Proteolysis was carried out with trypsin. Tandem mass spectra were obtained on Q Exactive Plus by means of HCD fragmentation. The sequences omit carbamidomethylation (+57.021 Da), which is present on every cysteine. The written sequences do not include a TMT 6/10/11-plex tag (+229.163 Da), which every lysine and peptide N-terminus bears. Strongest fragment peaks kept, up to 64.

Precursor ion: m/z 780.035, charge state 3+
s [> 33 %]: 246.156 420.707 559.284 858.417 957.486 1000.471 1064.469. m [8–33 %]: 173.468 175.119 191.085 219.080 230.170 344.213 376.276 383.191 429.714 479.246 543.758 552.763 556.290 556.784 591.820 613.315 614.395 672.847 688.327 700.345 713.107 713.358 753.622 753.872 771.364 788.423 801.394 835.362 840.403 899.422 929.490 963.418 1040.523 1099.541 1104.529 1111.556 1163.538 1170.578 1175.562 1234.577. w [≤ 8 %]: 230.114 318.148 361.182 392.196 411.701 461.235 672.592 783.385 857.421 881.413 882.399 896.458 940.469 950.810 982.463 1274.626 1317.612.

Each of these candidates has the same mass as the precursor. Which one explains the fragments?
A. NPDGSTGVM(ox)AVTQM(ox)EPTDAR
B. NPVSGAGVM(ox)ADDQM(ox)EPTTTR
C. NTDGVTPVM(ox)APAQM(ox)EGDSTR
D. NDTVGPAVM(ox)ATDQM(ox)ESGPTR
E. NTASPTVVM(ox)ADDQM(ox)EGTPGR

NPDGSTGVM(ox)AVTQM(ox)EPTDAR (A). Matched b and y fragment ions: 20 for A, 2 for B, 2 for C, 2 for D and 2 for E.

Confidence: 0.99
Annotated peaks: 175.119 y1 | 246.156 y2 | 361.182 y3 | 559.284 y5 | 688.327 y6 | 835.362 y7 | 963.418 y8 | 1064.469 y9 | 1163.538 y10 | 1234.577 y11 | 344.213 b1 | 556.290 b3 | 613.315 b4 | 700.345 b5 | 801.394 b6 | 858.417 b7 | 957.486 b8 | 1104.529 b9 | 1175.562 b10 | 1274.626 b11 | 771.364 y7-64 | 899.422 y8-64 | 1000.471 y9-64 | 1099.541 y10-64 | 1170.578 y11-64 | 1317.612 y12-64 | 783.385 b6-18 | 840.403 b7-18 | 1040.523 b9-64 | 1111.556 b10-64 | 929.490 a8 | 191.085 internal M(ox)A-28 | 219.080 internal M(ox)A | 230.114 internal TQ | 318.148 internal VM(ox)A | 230.170 cleaved tag